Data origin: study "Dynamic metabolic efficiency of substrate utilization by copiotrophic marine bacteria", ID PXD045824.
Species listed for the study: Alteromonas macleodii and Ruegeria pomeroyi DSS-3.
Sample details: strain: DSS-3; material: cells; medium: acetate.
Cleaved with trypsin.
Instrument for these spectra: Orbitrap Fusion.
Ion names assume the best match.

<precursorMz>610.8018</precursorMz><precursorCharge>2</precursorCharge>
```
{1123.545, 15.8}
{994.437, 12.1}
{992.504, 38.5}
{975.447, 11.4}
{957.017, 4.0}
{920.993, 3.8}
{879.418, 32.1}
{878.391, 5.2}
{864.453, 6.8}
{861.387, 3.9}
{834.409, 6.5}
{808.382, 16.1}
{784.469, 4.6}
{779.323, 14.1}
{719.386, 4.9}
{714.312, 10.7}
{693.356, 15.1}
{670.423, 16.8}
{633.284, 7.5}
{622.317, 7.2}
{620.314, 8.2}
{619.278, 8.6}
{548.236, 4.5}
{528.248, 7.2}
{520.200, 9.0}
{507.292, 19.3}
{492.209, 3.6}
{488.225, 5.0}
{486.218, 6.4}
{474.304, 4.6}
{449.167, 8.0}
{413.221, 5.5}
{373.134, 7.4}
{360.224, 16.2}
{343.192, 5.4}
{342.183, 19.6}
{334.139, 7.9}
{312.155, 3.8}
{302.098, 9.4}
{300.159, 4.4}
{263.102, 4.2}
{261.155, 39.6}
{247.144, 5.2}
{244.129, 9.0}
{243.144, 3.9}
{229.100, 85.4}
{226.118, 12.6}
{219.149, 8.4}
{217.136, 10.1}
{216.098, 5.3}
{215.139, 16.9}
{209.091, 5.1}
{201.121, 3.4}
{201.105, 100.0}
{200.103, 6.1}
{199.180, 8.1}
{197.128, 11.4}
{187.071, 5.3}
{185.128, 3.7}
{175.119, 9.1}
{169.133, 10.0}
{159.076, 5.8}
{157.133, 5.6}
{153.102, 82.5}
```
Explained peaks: y2 +NK (261.155); y3 +V (360.224); y4 +F (507.292); y5 +D (622.317); y6 +A (693.356); y7 +D (808.382); y8 +A (879.418); y9 +L (992.504); y10 +M (1123.545); b2 +PM (229.100); b3 +L (342.183); b4 +A (413.221); b5 +D (528.248); b7 +AD (714.312); b8 +F (861.387); y2-H2O (243.144); y2-NH3 (244.129); a2 (201.105); int. LA-CO (157.133); int. AD-CO (159.076); int. LA (185.128); int. AD (187.071); int. FV-CO (219.149); int. FV (247.144); int. DF (263.102); int. DAD (302.098); int. ADF (334.139); int. ADAD (373.134); int. DADF (449.167)
What it could be:
  PMLADADFVNK, probability 99%
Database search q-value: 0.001; Protein match: 2,4-dienoyl-CoA reductase (fadH, Q5LMH7); Protein positions: 313-323; Measured neutral mass: 1219.589 Da; Residues whose order the peaks leave open: N10-K11